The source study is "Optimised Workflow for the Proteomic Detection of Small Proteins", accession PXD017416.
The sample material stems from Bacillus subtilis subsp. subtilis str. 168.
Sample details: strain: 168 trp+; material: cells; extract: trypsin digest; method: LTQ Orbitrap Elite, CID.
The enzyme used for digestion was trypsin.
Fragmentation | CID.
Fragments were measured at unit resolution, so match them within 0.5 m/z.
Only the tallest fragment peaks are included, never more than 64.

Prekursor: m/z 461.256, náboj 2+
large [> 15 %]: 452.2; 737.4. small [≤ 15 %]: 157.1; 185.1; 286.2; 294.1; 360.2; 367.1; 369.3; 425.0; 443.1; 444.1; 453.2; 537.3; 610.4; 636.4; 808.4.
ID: IATVNEFK - 0.99
Molecular formula: C42H68N10O13 | Monoisotopic mass: 920.4967 Da | Bond coverage: 5 of 7 | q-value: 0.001 | From protein: Phosphoenolpyruvate-protein phosphotransferase (ptsI, P08838) | Location: 393-400 | Species: Bacillus subtilis | Peptide ends: one end was not made by the enzyme | Stretches of unproven order: N5-E6, F7-K8
Assigned peaks: 452.2 = precursor-H2O²⁺, 737.4 = y6, 185.1 = b2, 537.3 = y4, 808.4 = y7, 294.1 = y2, 636.4 = y5, 360.2 = y6-H2O²⁺, 157.1 = a2, 610.4 = b6-H2O, 367.1 = b4-H2O, 286.2 = b3